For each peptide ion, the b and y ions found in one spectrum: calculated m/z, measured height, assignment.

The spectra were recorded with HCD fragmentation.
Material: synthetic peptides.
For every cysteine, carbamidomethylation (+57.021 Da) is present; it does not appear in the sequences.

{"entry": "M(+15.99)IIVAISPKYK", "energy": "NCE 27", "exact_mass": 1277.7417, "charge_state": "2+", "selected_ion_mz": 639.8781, "mass_to_charge": [147.113,261.127,310.176,374.211,403.742,438.271,453.276,473.279,509.818,535.324,544.316,566.360,622.356,657.400,735.440,744.432,806.477,905.545,969.580,1018.630,1131.714,1132.643], "intensity": [4,73,6,93,1,1,2,19,9,22,17,1,34,7,31,3,70,100,1,76,4,3], "assignment": ["y(1)","b(2)","y(2)","b(3)","y(7)++","y(3)","y(8)++","b(4)","y(9)++","y(4)","b(5)","y(10)++","y(5)","b(6)","y(6)","b(7)","y(7)","y(8)","b(9)","y(9)","y(10)","b(10)"]}

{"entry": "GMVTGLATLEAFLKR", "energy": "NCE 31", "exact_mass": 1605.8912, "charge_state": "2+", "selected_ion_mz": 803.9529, "mass_to_charge": [175.119,189.069,288.138,303.214,389.185,416.298,438.769,446.207,489.293,524.811,559.291,563.366,581.353,609.864,630.328,634.404,660.388,709.922,731.376,763.446,775.442,844.460,876.530,973.502,977.578,1044.539,1048.615,1161.699,1218.720,1319.768,1418.837], "intensity": [18,36,26,8,20,9,1,14,4,9,17,11,8,21,10,24,62,23,5,39,2,1,35,1,79,1,100,20,53,44,6], "assignment": ["y(1)","b(2)","b(3)","y(2)","b(4)","y(3)","y(7)++","b(5)","y(8)++","y(9)++","b(6)","y(4)","y(10)++","y(11)++","b(7)","y(5)","y(12)++","y(13)++","b(8)","y(6)","y(14)++","b(9)","y(7)","b(10)","y(8)","b(11)","y(9)","y(10)","y(11)","y(12)","y(13)"]}

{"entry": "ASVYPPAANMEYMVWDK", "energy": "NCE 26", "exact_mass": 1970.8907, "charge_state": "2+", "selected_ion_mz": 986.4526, "mass_to_charge": [147.113,258.145,421.208,448.219,727.826,776.352,857.884,1215.517,1286.554,1454.644,1551.697], "intensity": [1,8,4,2,3,100,9,2,3,12,29], "assignment": ["y(1)","b(3)","b(4)","y(3)","y(12)++","y(13)++","y(14)++","y(9)","y(10)","y(12)","y(13)"]}

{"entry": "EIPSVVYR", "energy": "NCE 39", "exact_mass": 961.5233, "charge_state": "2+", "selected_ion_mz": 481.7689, "mass_to_charge": [175.119,243.134,338.182,360.706,437.251,536.319,623.351,720.404], "intensity": [24,4,11,10,24,33,100,74], "assignment": ["y(1)","b(2)","y(2)","y(6)++","y(3)","y(4)","y(5)","y(6)"]}

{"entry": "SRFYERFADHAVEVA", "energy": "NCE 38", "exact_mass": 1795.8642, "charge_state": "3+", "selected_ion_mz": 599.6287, "mass_to_charge": [189.123,244.140,318.166,420.212,493.746,529.264,586.778,655.307,683.315,690.826,740.357,740.360,804.881,1172.548], "intensity": [6,2,1,1,1,1,100,44,3,27,7,7,11,1], "assignment": ["y(2)","b(2)","y(3)","b(6)++","b(7)++","b(8)++","b(9)++","b(10)++","b(5)","b(11)++","y(7)","b(12)++","b(13)++","b(9)"]}

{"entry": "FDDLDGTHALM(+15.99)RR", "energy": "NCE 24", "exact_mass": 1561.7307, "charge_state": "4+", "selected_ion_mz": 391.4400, "mass_to_charge": [175.119,263.103,267.150,319.840,331.692,358.182,378.130,395.877,400.221,434.219,450.745,472.561,479.256,536.769,593.311,650.825], "intensity": [6,10,5,9,4,3,4,11,9,7,4,11,50,100,37,5], "assignment": ["y(1)","b(2)","y(6)+++","y(8)+++","y(5)++","y(9)+++","b(3)","y(10)+++","y(6)++","y(11)+++","y(7)++","y(12)+++","y(8)++","y(9)++","y(10)++","y(11)++"]}

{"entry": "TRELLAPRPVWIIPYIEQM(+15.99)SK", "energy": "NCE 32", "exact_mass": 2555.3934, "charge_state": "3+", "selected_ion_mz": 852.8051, "mass_to_charge": [147.113,234.145,258.156,381.180,387.199,469.283,506.244,509.239,613.367,638.281,660.383,684.404,716.925,773.467,821.993,903.525,937.558,960.067,972.524,1011.482,1024.588,1088.618,1124.566,1162.135,1205.651,1545.926], "intensity": [20,39,7,21,4,22,5,9,4,10,13,12,44,100,5,65,3,43,3,16,79,45,4,5,3,3], "assignment": ["y(1)","y(2)","b(2)","y(3)","b(3)","b(8)++","y(8)++","y(4)","b(5)","y(5)","b(11)++","b(6)","b(12)++","b(13)++","b(14)++","b(15)++","b(8)","b(16)++","y(16)++","y(8)","b(17)++","b(18)++","y(9)","b(19)++","b(20)++","b(13)"]}

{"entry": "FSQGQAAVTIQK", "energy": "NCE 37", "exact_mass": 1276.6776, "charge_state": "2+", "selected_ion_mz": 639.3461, "mass_to_charge": [147.113,235.108,275.171,363.166,388.255,420.188,489.303,548.246,588.372,619.283,659.409,690.321,730.446,858.504,915.526,1043.584,1130.616], "intensity": [27,26,75,7,45,6,100,2,45,3,55,3,64,14,61,4,4], "assignment": ["y(1)","b(2)","y(2)","b(3)","y(3)","b(4)","y(4)","b(5)","y(5)","b(6)","y(6)","b(7)","y(7)","y(8)","y(9)","y(10)","y(11)"]}

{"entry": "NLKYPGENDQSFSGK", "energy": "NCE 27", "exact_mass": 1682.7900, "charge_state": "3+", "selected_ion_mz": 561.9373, "mass_to_charge": [147.113,204.134,219.621,228.134,291.166,327.166,337.187,356.229,384.680,401.708,438.235,441.701,458.730,516.243,519.293,525.267,583.260,623.789,653.325,664.791,673.367,728.839,768.352,769.350,785.381,802.409,882.395,916.452,1011.438,1031.479,1068.459,1165.512,1328.575], "intensity": [9,24,1,32,43,2,2,11,10,9,31,14,2,14,40,100,49,2,49,32,15,97,54,20,22,26,49,3,6,5,7,25,2], "assignment": ["y(1)","y(2)","y(4)++","b(2)","y(3)","y(6)++","b(6)++","b(3)","y(7)++","b(7)++","y(4)","y(8)++","b(8)++","b(9)++","b(4)","y(5)","y(11)++","b(11)++","y(6)","y(12)++","b(6)","y(13)++","y(7)","b(14)++","y(14)++","b(7)","y(8)","b(8)","y(9)","b(9)","y(10)","y(11)","y(12)"]}

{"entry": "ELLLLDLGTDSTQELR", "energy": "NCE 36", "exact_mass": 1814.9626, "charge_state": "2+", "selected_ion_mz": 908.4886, "mass_to_charge": [175.119,243.134,288.203,356.218,417.246,469.302,545.304,646.352,697.413,733.384,848.411,949.458,1006.480,1119.564,1234.591,1347.675,1460.759], "intensity": [28,100,12,76,4,13,5,7,2,62,15,19,87,57,61,41,11], "assignment": ["y(1)","b(2)","y(2)","b(3)","y(3)","b(4)","y(4)","y(5)","b(6)","y(6)","y(7)","y(8)","y(9)","y(10)","y(11)","y(12)","y(13)"]}

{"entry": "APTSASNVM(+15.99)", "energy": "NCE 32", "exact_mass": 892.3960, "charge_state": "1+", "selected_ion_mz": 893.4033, "mass_to_charge": [166.053,169.097,265.122,270.145,357.177,379.165,428.214,466.197,515.246,537.234,624.266,629.289,728.357,822.366], "intensity": [58,25,100,31,76,24,64,43,48,10,14,91,95,16], "assignment": ["y(1)","b(2)","y(2)","b(3)","b(4)","y(3)","b(5)","y(4)","b(6)","y(5)","y(6)","b(7)","b(8)","y(8)"]}